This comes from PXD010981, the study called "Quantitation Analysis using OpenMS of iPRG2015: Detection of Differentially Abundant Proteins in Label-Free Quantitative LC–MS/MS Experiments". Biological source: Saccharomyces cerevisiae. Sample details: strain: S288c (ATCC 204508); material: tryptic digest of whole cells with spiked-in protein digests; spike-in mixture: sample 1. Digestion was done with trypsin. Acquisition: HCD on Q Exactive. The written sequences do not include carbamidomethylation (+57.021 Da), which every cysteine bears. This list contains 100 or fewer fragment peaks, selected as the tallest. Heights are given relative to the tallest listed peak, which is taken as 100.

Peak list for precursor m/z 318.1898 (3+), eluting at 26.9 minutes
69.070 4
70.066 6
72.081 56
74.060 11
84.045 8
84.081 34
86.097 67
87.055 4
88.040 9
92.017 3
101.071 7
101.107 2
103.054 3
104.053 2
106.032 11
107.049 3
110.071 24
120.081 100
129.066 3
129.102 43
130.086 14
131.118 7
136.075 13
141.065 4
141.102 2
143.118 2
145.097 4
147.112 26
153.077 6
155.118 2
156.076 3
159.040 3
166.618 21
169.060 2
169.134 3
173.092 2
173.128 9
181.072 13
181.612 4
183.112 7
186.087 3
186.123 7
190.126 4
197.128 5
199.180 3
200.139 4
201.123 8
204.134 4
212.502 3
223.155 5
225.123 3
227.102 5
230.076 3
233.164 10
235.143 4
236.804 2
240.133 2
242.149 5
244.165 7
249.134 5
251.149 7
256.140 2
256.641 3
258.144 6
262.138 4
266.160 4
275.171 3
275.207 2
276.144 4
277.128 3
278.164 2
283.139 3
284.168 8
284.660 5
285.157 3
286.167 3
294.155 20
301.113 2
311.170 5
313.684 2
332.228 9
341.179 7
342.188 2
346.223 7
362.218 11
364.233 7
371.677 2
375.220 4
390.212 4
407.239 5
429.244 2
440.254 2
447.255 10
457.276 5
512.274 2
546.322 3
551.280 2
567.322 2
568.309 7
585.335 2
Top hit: (carb)-HIIVDGKK, 90%
Mods: carbamylation on the N-terminus
Molecular formula: C42H73N13O12
Calculated monoisotopic mass: 951.5502 Da
Mass error: -2.7 ppm
Matched intensity: 47%
Bond coverage: 7 of 7
Protein match: Glyceraldehyde-3-phosphate dehydrogenase 3 (TDH3, P00359)
Species: Saccharomyces cerevisiae
Observed mass: 951.548 Da
Peak labels: 147.11 -> y1 | 74.06 -> y1++ | 275.21 -> y2 | 332.23 -> y3 | 166.62 -> y3++ | 447.26 -> y4 | 546.32 -> y5 | 181.07 -> b1 | 294.16 -> b2 | 407.24 -> b3 | 311.17 -> b5++ | 129.10 -> y1-H2O | 130.09 -> y1-NH3 | 429.24 -> y4-H2O | 276.14 -> b2-H2O | 153.08 -> a1 | 266.16 -> a2 | 72.08 -> imm(V) | 84.08 -> imm(K-NH3) | 86.10 -> imm(L/I) | 88.04 -> imm(D) | 101.11 -> imm(K) | 110.07 -> imm(H)